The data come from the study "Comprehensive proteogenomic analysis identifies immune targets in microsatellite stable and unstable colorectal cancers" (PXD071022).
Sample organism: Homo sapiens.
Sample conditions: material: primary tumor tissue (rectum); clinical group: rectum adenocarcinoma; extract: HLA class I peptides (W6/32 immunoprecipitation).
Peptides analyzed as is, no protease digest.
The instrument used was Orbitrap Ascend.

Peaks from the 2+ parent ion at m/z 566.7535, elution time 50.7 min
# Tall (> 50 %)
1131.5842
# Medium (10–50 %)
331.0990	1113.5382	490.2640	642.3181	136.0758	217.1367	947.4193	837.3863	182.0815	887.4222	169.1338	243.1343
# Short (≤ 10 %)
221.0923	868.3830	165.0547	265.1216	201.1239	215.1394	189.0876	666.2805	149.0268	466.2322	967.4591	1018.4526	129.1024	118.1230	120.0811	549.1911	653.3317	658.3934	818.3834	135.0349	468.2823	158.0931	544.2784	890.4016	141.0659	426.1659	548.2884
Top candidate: NAEKFDYVM(+15.99) [almost certain]
PTMs: oxidation on M9; Chemical formula: C50H73N11O17S; Error: +1.6 ppm; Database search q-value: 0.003; Order not shown by the fragments: K4-Y7
Labelled peaks:
265.1216 y2
818.3834 y6
947.4193 y7
1018.4526 y8
868.3830 b7
967.4591 b8
201.1239 y2-64
158.0931 a2
120.0811 imm F
136.0758 imm Y